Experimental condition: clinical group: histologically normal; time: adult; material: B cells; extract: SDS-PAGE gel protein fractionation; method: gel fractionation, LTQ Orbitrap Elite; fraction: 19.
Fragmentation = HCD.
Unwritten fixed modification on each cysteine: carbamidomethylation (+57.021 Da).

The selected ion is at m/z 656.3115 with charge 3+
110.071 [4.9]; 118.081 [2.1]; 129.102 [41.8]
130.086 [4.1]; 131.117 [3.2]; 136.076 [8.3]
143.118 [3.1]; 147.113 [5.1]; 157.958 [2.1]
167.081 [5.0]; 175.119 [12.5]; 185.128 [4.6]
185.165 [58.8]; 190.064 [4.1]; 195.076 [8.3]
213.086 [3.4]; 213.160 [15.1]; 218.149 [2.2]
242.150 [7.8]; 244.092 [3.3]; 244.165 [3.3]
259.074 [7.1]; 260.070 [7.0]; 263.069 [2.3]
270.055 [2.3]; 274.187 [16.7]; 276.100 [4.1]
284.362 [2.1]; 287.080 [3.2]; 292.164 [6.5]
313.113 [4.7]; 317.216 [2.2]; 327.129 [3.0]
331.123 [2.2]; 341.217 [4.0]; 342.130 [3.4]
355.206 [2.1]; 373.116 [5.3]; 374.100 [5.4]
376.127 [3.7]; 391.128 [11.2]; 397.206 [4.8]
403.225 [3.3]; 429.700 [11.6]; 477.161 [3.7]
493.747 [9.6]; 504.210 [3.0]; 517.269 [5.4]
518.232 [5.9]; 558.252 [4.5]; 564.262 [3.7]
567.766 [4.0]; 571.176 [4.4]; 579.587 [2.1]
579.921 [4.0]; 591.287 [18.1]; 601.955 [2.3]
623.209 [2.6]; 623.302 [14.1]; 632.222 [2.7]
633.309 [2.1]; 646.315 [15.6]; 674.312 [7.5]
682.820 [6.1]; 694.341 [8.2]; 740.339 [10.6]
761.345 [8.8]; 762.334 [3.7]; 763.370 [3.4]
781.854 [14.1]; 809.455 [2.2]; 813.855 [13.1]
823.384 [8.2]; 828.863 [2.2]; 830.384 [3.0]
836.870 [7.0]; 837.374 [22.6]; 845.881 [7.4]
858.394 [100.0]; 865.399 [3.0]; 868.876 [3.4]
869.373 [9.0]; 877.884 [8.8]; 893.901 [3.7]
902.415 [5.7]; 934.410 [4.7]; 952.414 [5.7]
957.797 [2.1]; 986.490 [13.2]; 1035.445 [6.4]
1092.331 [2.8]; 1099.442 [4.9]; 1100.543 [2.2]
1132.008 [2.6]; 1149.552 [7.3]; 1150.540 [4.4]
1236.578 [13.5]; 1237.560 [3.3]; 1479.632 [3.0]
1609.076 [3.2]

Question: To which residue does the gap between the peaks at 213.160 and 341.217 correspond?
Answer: The interval measures 128.057 and matches glutamine (Q), residue mass 128.059.

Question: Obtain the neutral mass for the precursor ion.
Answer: Taking the proton mass 1.00728 off the m/z and then multiplying by 3 gives 1965.913 Da.

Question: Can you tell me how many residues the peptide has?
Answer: The peptide has 16 residues.

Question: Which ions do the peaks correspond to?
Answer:
y1 +R 175.119
y2 +V 274.187
y3 +E 403.225
y4 +N 517.269
y5 +E 646.315
y6 +D 761.345
y7 +P 858.394
y7^2 429.700
y8 +K 986.490
y8^2 493.747
y9 +Y 1149.552
y10 +S 1236.578
y11^2 +Q 682.820
y12^2 +D 740.339
y13^2 +M[Oxidation] 813.855
y14^2 +Q 877.884
b2 +VL 213.160
b3 +Q 341.217
y11-NH3^2 674.312
y13-CH4SO^2 781.854
y14-CH4SO^2 845.881
y14-H2O^2 868.876
y14-NH3^2 869.373
a2 185.165
int. PD 213.086
int. LQ 242.150
int. DQ 244.092
int. M[Oxidation]D 263.069
int. QM[Oxidation] 276.100
int. YK 292.164
int. DQS-H2O 313.113
int. DQS 331.123
int. PDE 342.130
int. QM[Oxidation]D 391.128
int. LQM[Oxidation]D 504.210
immonium Y 136.076

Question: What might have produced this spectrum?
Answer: VLQM[Oxidation]DQSYKPDENEVR
Match confidence: 99%